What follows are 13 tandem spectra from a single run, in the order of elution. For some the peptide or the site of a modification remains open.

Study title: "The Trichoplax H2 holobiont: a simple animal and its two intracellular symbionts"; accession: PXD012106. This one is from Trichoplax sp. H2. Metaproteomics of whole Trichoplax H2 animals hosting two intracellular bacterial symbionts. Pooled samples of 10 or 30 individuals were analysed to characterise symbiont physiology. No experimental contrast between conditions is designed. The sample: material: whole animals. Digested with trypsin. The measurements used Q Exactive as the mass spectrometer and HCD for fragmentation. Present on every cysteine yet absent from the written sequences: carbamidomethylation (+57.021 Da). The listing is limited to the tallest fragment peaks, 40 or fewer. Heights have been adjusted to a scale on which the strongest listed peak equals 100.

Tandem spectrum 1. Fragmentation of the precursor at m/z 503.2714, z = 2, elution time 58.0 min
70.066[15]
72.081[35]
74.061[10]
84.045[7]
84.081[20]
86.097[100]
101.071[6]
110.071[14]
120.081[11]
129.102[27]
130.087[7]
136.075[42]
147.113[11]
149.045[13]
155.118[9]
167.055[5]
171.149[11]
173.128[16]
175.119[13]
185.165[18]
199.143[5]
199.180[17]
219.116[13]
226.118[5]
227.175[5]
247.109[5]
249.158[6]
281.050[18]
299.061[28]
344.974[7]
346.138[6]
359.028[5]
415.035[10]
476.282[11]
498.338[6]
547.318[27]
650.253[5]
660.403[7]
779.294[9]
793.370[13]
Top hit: [Gln->pyro-Glu]-QAYLASNKK [confident]
Calculated mass: 1004.5291 Da | Mass error: -0.8 ppm | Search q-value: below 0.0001 | Neutral mass: 1004.528 Da
Fragment matches:
| m/z | ion |
|---|---|
| 86.097 | L/I immonium |
| 136.075 | Y immonium |
| 547.318 | y5 |
| 129.102 | y1-H2O |
| 84.081 | K-NH3 immonium |
| 476.282 | y4 |
| 147.113 | y1 |
| 130.087 | y1-NH3 |
| 84.045 | a1 |
| 660.403 | y6 |
| 346.138 | b3 |
| 101.071 | Q immonium |

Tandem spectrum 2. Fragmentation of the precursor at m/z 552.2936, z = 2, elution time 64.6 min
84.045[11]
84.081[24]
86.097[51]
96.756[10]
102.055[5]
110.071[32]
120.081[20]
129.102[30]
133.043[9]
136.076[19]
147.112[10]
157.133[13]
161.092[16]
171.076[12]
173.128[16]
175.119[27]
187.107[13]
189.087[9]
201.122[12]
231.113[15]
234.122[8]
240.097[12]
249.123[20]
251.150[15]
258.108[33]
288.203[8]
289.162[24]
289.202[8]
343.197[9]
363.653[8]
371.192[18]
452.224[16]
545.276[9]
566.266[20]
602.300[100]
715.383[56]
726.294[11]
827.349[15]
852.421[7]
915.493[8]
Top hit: TSSLLGGNQAR [confident]
Calculated mass: 1102.5731 Da | Mass error: -0.4 ppm | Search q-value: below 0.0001 | Neutral mass: 1102.573 Da
Fragment matches:
| m/z | ion |
|---|---|
| 602.300 | y6 |
| 715.383 | y7 |
| 86.097 | L/I immonium |
| 258.108 | b3-H2O |
| 175.119 | y1 |
| 371.192 | b4-H2O |
| 161.092 | a2 |
| 173.128 | int. SL-CO |
| 171.076 | b2-H2O |
| 201.122 | int. SL |
| 84.045 | Q-NH3 immonium |
| 189.087 | b2 |
| 545.276 | y5 |
| 915.493 | y9 |
Likely co-fragmented peptide: EFTCNYGGR [z=2] - y3 289.162, y4 452.224, y5 566.266, y6 726.294, y7 827.349

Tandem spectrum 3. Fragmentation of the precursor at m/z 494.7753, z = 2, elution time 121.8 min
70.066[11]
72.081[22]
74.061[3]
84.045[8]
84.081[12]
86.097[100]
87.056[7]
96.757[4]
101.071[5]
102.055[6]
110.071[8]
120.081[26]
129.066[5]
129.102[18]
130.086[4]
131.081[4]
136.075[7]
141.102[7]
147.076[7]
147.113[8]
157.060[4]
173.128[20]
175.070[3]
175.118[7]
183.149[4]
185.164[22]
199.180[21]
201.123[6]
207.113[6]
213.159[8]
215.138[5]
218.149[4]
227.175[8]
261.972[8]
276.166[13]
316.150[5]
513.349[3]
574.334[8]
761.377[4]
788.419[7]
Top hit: SLDVTANIR [fairly confident]
Calculated mass: 987.5349 Da | Mass error: +1.2 ppm | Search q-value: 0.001 | Neutral mass: 987.536 Da
Fragment matches:
| m/z | ion |
|---|---|
| 86.097 | L/I immonium |
| 72.081 | V immonium |
| 173.128 | a2 |
| 574.334 | y5 |
| 175.118 | y1 |
| 788.419 | y7 |
| 87.056 | N immonium |
| 201.123 | b2 |
| 316.150 | b3 |
| 74.061 | T immonium |

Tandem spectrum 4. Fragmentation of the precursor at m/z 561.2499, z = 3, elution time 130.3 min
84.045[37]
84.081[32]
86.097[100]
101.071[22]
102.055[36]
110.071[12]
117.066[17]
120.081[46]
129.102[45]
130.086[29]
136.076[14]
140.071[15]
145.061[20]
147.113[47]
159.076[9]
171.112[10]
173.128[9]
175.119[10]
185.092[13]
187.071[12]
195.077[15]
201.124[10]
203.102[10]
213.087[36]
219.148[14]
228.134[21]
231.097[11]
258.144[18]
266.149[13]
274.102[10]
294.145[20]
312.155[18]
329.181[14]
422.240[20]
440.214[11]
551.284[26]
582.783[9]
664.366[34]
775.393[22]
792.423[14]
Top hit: SGEEDGVDYHFVAEK [fairly confident]
Calculated mass: 1680.7267 Da | Mass error: +0.7 ppm | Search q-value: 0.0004 | Neutral mass: 1680.728 Da
Fragment matches:
| m/z | ion |
|---|---|
| 147.113 | y1 |
| 120.081 | F immonium |
| 129.102 | y1-H2O |
| 84.045 | E-H2O immonium |
| 102.055 | E immonium |
| 84.081 | K-NH3 immonium |
| 130.086 | y1-NH3 |
| 145.061 | b2 |
| 258.144 | y2-H2O |
| 117.066 | a2 |
| 329.181 | y3-H2O |
| 136.076 | Y immonium |
| 110.071 | H immonium |
| 274.102 | b3 |
| 582.783 | y10 2+ |
Likely co-fragmented peptide: ETVQIEFQK [z=2] - b2 231.097, y3 422.240, y4 551.284, y5 664.366, y6 792.423

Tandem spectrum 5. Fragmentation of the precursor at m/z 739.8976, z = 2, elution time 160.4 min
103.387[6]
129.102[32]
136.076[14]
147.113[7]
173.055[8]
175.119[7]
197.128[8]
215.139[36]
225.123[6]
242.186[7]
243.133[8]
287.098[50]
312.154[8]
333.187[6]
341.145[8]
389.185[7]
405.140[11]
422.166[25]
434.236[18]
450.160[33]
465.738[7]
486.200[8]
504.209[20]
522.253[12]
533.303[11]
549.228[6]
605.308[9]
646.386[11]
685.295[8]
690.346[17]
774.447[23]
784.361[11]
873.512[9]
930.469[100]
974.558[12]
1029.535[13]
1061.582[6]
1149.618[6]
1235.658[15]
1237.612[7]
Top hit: EISSSTVQLVTASR isolated at M+1 [fairly confident]
Calculated mass: 1476.7784 Da | Neutral mass: 1477.781 Da (M+1 peak)
Fragment matches:
| m/z | ion |
|---|---|
| 215.139 | a2 |
| 774.447 | y7 |
| 434.236 | y4 |
| 1235.658 | y12 |
| 974.558 | y9 |
| 533.303 | y5 |
| 646.386 | y6 |
| 873.512 | y8 |
| 243.133 | b2 |
| 312.154 | b3-H2O |
| 175.119 | y1 |
| 225.123 | b2-H2O |
| 1061.582 | y10 |
| 333.187 | y3 |

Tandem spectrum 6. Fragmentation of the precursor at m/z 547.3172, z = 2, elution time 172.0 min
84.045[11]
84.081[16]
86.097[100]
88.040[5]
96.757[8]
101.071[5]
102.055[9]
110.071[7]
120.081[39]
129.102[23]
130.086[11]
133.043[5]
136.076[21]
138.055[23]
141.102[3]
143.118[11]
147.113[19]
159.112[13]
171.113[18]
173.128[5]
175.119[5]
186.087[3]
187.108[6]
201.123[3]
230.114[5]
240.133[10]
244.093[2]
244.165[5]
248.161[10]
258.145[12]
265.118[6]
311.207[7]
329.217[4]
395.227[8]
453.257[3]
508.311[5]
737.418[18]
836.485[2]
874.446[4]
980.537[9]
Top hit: LGSVTQIFTK [confident]
Calculated mass: 1092.6179 Da | Mass error: +1.8 ppm | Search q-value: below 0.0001 | Neutral mass: 1092.620 Da
Fragment matches:
| m/z | ion |
|---|---|
| 86.097 | L/I immonium |
| 120.081 | F immonium |
| 129.102 | y1-H2O |
| 147.113 | y1 |
| 737.418 | y6 |
| 171.113 | b2 |
| 84.081 | K-NH3 immonium |
| 159.112 | int. SV-CO |
| 258.145 | b3 |
| 143.118 | a2 |
| 84.045 | Q-NH3 immonium |
| 130.086 | y1-NH3 |
| 248.161 | y2 |
| 240.133 | b3-H2O |
| 980.537 | y9 |
| 395.227 | y3 |
| 187.108 | int. SV |
| 173.128 | int. VT-CO |
| 508.311 | y4 |
| 101.071 | Q immonium |
| 230.114 | int. TQ |
| 201.123 | int. VT |
| 453.257 | y8-H2O 2+ |
| 836.485 | y7 |

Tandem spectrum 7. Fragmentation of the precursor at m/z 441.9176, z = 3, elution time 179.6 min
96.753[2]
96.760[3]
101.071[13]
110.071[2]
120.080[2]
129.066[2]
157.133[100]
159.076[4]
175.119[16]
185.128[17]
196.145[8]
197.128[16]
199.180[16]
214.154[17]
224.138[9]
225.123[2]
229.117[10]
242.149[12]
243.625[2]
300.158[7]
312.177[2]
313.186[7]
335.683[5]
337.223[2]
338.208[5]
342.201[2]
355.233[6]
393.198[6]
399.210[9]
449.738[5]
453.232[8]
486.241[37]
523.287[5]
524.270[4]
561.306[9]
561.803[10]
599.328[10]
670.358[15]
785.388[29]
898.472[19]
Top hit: AIQLIDALSSHR [confident]
Calculated mass: 1322.7306 Da | Mass error: +0.2 ppm | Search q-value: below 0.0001 | Neutral mass: 1322.731 Da
Fragment matches:
| m/z | ion |
|---|---|
| 157.133 | a2 |
| 486.241 | y4 |
| 785.388 | y7 |
| 898.472 | y8 |
| 185.128 | b2 |
| 214.154 | int. IQ-CO |
| 175.119 | y1 |
| 670.358 | y6 |
| 101.071 | Q immonium |
| 242.149 | int. IQ |
| 599.328 | y5 |
| 229.117 | int. ID |
| 561.803 | y10-NH3 2+ |
| 561.306 | y10-H2O 2+ |
| 399.210 | y3 |
| 313.186 | b3 |
| 355.233 | int. IQL |
| 393.198 | y7 2+ |
| 449.738 | y8 2+ |
| 335.683 | y6 2+ |
| 312.177 | y2 |
| 243.625 | y4 2+ |
| 110.071 | H immonium |
| 342.201 | int. LID |

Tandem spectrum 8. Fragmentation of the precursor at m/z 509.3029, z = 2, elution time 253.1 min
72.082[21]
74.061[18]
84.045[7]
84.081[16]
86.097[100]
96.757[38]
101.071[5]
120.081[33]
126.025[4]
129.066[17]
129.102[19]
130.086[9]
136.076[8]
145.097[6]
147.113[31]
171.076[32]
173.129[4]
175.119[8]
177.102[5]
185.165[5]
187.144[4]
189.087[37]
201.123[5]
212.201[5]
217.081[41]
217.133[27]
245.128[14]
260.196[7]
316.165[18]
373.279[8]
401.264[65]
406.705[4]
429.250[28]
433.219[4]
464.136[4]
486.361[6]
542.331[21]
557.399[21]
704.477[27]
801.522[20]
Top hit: TDPFAIIIK [confident]
Calculated mass: 1016.5906 Da | Mass error: +0.6 ppm | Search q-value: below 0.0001 | Neutral mass: 1016.591 Da
Fragment matches:
| m/z | ion |
|---|---|
| 86.097 | L/I immonium |
| 401.264 | y7 2+ |
| 217.081 | b2 |
| 189.087 | a2 |
| 120.081 | F immonium |
| 147.113 | y1 |
| 429.250 | int. PFAI |
| 217.133 | int. PF-CO |
| 557.399 | y5 |
| 542.331 | int. PFAII |
| 801.522 | y7 |
| 129.102 | y1-H2O |
| 316.165 | int. PFA |
| 74.061 | a1 |
| 84.081 | K-NH3 immonium |
| 245.128 | int. PF |
| 130.086 | y1-NH3 |
| 373.279 | y3 |
| 260.196 | y2 |
| 486.361 | y4 |

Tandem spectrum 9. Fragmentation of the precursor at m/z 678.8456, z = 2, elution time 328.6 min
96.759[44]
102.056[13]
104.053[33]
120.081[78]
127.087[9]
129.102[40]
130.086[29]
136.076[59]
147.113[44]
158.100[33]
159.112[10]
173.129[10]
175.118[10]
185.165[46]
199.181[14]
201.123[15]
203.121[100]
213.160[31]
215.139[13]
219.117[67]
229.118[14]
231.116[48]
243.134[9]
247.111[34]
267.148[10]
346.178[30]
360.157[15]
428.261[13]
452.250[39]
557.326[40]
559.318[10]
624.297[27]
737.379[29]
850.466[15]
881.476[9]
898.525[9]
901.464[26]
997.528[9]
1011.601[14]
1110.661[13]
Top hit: MVEFILGDTGFK [confident]
Calculated mass: 1355.6795 Da | Mass error: -2.1 ppm | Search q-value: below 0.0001 | Neutral mass: 1355.677 Da
Fragment matches:
| m/z | ion |
|---|---|
| 203.121 | a2 |
| 120.081 | F immonium |
| 231.116 | b2 |
| 147.113 | y1 |
| 129.102 | y1-H2O |
| 452.250 | y4 |
| 104.053 | M immonium |
| 130.086 | y1-NH3 |
| 737.379 | y7 |
| 624.297 | y6 |
| 360.157 | b3 |
| 850.466 | y8 |
| 201.123 | int. VE-CO |
| 229.118 | int. VE |
| 102.056 | E immonium |
| 997.528 | y9 |

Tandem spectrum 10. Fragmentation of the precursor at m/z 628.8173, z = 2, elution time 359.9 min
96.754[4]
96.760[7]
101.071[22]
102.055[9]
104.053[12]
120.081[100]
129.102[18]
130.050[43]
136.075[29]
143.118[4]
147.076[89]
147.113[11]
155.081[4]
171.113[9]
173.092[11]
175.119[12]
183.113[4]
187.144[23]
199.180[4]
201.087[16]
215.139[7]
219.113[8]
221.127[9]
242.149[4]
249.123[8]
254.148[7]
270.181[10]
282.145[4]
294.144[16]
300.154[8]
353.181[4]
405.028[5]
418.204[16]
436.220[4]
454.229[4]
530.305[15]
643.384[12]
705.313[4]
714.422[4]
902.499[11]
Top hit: TLQIFNFDMK [tentative]; else EAVATFLETFQ isolated at M+1 [doubtful]
Neutral mass: 1255.620 Da
Fragment matches (first sequence):
| m/z | ion |
|---|---|
| 120.081 | F immonium |
| 187.144 | a2 |
| 101.071 | Q immonium |
| 129.102 | y1-H2O |
| 104.053 | M immonium |
| 147.113 | y1 |
| 215.139 | b2 |
Likely co-fragmented peptide: IGVVGAGIEGMSTAINIQR [z=3] - b2 171.113, y1 175.119, b3 270.181, y4 530.305, y5 643.384, y6 714.422

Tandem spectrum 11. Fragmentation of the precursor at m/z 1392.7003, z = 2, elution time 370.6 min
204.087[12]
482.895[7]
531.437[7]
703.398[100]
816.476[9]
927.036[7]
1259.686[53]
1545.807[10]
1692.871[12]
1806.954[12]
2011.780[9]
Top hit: SSEFAETNILFTTNDVQALPTGTLSK [tentative]
Neutral mass: 2783.386 Da
Fragment matches:
| m/z | ion |
|---|---|
| 703.398 | y7 |
| 1692.871 | y16 |
| 1545.807 | y15 |
| 816.476 | y8 |

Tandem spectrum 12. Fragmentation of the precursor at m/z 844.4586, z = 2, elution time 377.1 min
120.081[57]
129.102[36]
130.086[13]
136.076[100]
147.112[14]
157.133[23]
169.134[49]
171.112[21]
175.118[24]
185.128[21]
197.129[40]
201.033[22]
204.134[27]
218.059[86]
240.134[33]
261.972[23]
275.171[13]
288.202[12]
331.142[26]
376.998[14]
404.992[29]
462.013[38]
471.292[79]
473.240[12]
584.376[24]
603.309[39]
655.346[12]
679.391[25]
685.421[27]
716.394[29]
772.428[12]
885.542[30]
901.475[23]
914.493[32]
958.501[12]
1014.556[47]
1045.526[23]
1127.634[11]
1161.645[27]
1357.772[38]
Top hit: GCLPVFESITLPVAGK [confident]
Calculated mass: 1686.9015 Da | Mass error: +0.7 ppm | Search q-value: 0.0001 | Neutral mass: 1686.903 Da
Fragment matches:
| m/z | ion |
|---|---|
| 218.059 | b2 |
| 471.292 | y5 |
| 120.081 | F immonium |
| 1357.772 | y13 |
| 129.102 | y1-H2O |
| 885.542 | y9 |
| 204.134 | y2 |
| 1161.645 | y11 |
| 685.421 | y7 |
| 331.142 | b3 |
| 679.391 | y13 2+ |
| 584.376 | y6 |
| 147.112 | y1 |
| 130.086 | y1-NH3 |
| 275.171 | y3 |
| 473.240 | int. PVFE |

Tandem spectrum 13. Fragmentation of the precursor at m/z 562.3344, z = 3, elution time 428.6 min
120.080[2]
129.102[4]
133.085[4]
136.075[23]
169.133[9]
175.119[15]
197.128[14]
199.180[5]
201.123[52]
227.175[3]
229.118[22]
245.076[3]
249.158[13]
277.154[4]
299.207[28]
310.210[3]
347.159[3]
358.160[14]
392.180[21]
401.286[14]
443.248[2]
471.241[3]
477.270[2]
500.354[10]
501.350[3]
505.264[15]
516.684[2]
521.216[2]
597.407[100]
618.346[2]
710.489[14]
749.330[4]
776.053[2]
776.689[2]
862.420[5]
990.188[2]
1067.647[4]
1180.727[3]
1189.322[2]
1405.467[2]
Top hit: DIYIIDEILPVIIR [confident]
Calculated mass: 1683.9811 Da | Mass error: +0.2 ppm | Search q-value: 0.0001 | Neutral mass: 1683.981 Da
Fragment matches:
| m/z | ion |
|---|---|
| 597.407 | y5 |
| 201.123 | a2 |
| 299.207 | y5 2+ |
| 136.075 | Y immonium |
| 229.118 | b2 |
| 392.180 | b3 |
| 505.264 | b4 |
| 175.119 | y1 |
| 197.128 | int. PV |
| 401.286 | y3 |
| 358.160 | int. IDE |
| 710.489 | y6 |
| 249.158 | int. IY-CO |
| 500.354 | y4 |
| 169.133 | int. PV-CO |
| 862.420 | b7 |
| 199.180 | int. II-CO |
| 277.154 | int. IY |
| 1067.647 | y9 |
| 310.210 | int. LPV |
| 471.241 | int. IIDE |
| 245.076 | int. DE |
| 227.175 | int. II |
| 1180.727 | y10 |
| 618.346 | b5 |
| 477.270 | a4 |